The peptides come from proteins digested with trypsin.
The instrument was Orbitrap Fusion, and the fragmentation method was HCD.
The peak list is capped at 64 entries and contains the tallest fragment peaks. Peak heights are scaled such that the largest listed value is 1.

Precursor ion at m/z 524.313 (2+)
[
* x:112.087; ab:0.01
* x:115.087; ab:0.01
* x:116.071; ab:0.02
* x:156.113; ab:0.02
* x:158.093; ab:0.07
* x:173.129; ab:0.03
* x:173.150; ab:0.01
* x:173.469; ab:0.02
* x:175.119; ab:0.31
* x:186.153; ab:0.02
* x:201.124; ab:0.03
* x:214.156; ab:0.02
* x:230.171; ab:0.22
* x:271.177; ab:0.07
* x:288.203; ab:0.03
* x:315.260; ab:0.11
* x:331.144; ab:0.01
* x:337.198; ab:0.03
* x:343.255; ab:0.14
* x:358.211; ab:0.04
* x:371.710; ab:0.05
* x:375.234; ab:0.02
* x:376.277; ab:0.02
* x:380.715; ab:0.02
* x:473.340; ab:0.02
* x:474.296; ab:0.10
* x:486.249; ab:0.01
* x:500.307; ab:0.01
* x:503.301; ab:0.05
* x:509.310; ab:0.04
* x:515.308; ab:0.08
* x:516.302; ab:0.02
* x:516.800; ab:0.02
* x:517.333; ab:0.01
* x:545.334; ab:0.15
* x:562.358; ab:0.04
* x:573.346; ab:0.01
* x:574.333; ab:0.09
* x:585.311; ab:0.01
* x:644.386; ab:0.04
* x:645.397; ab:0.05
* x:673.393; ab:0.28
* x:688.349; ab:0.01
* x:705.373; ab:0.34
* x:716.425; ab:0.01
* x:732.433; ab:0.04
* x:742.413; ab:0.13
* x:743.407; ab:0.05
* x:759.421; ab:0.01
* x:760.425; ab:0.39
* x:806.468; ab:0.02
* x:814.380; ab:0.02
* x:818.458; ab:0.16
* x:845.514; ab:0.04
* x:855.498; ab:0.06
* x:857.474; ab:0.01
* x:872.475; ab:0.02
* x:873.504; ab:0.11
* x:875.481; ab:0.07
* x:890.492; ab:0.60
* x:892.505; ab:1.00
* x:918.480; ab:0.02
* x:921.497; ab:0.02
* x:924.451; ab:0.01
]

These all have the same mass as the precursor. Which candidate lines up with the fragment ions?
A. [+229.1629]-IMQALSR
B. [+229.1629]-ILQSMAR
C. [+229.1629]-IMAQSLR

C

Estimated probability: 99%
Matched peaks: 112.09 [imm(R-NH3)], 158.09 [y1-NH3+], 173.13 [int. SL-CO], 175.12 [y1+], 201.12 [int. SL], 230.17 [cleaved tag], 271.18 [y2-NH3+], 288.20 [y2+], 315.26 [a1+], 331.14 [int. MAQ], 343.26 [b1+], 358.21 [y3-NH3+], 375.23 [y3+], 474.30 [b2+], 515.31 [prec-H2O++], 517.33 [a3+], 545.33 [b3+], 574.33 [y5+], 645.40 [a4+], 673.39 [b4+], 688.35 [y6-NH3+], 705.37 [y6+], 732.43 [a5+], 742.41 [b5-H2O+], 760.43 [b5+], 845.51 [a6+], 855.50 [b6-H2O+], 873.50 [b6+]
Probably co-isolated: [+229.1629]-ELTALGGDVSHSR/3 at m/z 524.28, with 573.35 [b3+], 585.31 [y5+], 644.39 [b4+], 814.38 [y8+]